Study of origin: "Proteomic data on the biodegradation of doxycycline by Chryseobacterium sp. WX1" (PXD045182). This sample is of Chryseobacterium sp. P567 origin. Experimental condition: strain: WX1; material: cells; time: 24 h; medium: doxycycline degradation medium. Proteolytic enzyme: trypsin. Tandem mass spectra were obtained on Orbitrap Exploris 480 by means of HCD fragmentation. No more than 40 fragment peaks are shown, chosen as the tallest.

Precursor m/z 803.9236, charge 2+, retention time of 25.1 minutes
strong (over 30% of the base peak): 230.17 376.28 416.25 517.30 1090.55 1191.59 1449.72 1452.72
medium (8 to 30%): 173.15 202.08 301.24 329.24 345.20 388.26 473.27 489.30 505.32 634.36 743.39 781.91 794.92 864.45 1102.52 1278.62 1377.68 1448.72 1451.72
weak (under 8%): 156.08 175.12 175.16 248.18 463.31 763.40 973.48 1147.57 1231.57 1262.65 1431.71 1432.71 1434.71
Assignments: {"376.28": "y(1) +K[TMT6plex]", "505.32": "y(2) +E", "634.36": "y(3) +E", "763.40": "y(4) +E", "864.45": "y(5) +T", "1090.55": "y(7) +PE", "1191.59": "y(8) +T", "416.25": "b(1) +[TMT6plex]-W", "517.30": "b(2) +T", "743.39": "b(4) +PE", "973.48": "b(6) +TE", "1102.52": "b(7) +E", "1231.57": "b(8) +E", "388.26": "a(1)", "489.30": "a(2)", "794.92": "prec-H2O++", "230.17": "whole tag"}
Peptide call: [TMT6plex]-WTPETEEEK[TMT6plex] (confidence 0.99)
Mods: a TMT 6/10/11-plex tag on the N-terminus and a TMT 6/10/11-plex tag on K9 | Formula: C66[13C]8H113N13[15N]2O24 | Mass error: +2.1 ppm | Cleavages seen: 7 of 8 | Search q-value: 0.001 | Stretches of unproven order: P3-E4